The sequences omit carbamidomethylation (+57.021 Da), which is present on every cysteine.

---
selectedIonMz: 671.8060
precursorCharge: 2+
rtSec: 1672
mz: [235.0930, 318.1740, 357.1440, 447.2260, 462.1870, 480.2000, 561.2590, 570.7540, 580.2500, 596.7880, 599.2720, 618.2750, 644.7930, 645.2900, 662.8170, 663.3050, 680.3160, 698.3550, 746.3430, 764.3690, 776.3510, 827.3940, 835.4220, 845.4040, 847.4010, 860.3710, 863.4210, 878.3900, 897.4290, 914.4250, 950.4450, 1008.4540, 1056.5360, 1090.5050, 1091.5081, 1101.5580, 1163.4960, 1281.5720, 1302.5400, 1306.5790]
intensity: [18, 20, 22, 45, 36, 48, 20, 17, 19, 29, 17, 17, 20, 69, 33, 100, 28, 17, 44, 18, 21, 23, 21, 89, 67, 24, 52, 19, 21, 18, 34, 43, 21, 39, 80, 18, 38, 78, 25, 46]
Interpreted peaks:
y2	235.0930
b4	447.2260
y5-H2O	462.1870
y5	480.2000
y6-H2O	561.2590
b6-H2O	645.2900
b6	663.3050
y7	680.3160
b7-H2O	746.3430
a8	835.4220
b8-H2O	845.4040
b8	863.4210
y9-H2O	878.3900
b9	950.4450
b11-H2O	1090.5050
Interpretation: FGLESETVSGTTD
Estimated confidence: 0.85
Mods: none; Elemental formula: C56H87N13O25; Calculated mass: 1341.5936 Da; Precursor mass error: +2.9 ppm; Matched intensity: 47%; Bond coverage: 5 of 12; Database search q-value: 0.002; Precursor neutral mass: 1341.597 Da; Peptide ends: one end was not made by the enzyme

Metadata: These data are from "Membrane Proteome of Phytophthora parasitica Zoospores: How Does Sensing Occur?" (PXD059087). The biological material was derived from Phytophthora nicotianae. Sample details: material: zoospore flagella membrane fraction; time: zoospore stage; medium: V8 liquid medium, then 2% water agar for 7 days, zoospores released in water; extract: membrane-enriched (Mem-PER), SDS-PAGE gel band in-gel tryptic digest. The peptides come from proteins digested with trypsin. The instrument was timsTOF Pro.